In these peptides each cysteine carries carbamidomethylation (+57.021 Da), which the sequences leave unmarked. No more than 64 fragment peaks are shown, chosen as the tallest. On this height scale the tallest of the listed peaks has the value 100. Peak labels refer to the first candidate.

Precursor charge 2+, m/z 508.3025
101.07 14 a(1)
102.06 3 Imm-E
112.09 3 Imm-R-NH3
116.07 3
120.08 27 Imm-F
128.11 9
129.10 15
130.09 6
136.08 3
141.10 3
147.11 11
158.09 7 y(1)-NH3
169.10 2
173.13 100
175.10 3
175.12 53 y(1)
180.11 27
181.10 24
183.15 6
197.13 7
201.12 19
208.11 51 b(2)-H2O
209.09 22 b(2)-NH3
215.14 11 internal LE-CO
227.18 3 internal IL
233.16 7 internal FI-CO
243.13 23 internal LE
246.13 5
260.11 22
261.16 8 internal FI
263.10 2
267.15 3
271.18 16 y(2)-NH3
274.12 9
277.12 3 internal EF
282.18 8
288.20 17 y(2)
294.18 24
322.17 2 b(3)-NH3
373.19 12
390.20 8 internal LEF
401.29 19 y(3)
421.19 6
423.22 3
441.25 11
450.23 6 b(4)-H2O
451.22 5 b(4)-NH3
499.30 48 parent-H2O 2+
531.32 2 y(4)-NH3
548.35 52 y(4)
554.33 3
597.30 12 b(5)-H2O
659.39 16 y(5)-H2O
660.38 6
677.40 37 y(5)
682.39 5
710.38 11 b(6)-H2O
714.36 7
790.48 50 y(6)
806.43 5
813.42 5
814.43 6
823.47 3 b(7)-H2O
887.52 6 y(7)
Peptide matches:
1. QPLEFILR 99%
Mods: none
Chemical formula: C48H78N12O12
Theoretical neutral mass: 1014.5862 Da
Precursor mass error: +4.2 ppm
Matched intensity: 59%
Protein match: Pescadillo homolog (nop7, Q7SFC2)
Position in protein: 380-387
Observed mass: 1014.590 Da
Residues whose order the peaks leave open: none

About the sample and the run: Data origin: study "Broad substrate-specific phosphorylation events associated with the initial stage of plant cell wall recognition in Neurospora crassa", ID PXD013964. Material from Neurospora crassa was analysed. The proteins had been digested by trypsin. Instrument | Q Exactive.